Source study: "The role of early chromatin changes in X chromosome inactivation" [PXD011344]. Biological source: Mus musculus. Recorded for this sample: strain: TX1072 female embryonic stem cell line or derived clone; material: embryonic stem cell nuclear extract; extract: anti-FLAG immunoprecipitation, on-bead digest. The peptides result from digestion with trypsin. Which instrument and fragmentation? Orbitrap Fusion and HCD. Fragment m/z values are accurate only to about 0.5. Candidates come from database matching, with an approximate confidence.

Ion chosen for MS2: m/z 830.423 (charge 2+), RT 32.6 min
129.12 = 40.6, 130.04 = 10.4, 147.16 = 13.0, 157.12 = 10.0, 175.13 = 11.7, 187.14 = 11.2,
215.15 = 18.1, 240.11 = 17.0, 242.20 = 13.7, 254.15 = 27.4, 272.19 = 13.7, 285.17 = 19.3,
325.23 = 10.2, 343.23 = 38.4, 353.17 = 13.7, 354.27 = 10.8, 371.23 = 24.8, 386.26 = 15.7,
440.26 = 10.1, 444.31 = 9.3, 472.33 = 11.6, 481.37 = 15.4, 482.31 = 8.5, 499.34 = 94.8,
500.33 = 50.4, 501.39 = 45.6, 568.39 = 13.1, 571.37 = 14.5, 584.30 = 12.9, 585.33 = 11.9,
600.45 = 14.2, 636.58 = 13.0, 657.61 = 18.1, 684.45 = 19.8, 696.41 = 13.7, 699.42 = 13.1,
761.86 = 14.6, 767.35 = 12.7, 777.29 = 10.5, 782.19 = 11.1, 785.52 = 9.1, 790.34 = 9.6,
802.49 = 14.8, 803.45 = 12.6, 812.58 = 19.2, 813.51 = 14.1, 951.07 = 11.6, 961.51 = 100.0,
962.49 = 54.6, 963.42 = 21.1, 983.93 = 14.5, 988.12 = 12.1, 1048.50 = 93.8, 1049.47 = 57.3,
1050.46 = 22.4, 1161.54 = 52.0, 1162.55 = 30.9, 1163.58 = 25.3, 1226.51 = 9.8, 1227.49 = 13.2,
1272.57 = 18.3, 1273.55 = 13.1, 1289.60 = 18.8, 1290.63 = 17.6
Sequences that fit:
* LTGVQLSPSNQQEMK (firm)
PTMs: none | Elemental formula: C69H118N20O25S | Calculated monoisotopic mass: 1658.8298 Da | Explained intensity: 56% | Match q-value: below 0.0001 | Protein's organism: Mus musculus | Precursor neutral mass: 1658.831 Da | Order not fixed by the main ion series: L1-T2, P8-S9, N10-M14
Peak labels: 129.12 y1-H2O, 147.16 y1, 187.14 a2, 215.15 b2, 254.15 b3-H2O, 272.19 b3, 343.23 a4, 353.17 b4-H2O, 371.23 b4, 481.37 b5-H2O or y8²⁺, 499.34 b5, 584.30 a6, 699.42 b7, 777.29 y6, 961.51 y8, 962.49 y8 iso1, 1048.50 y9, 1049.47 y9 iso1, 1161.54 y10, 1162.55 y10 iso1, 1272.57 y11-NH3, 1273.55 y11-NH3 iso1, 1289.60 y11, 1290.63 y11 iso1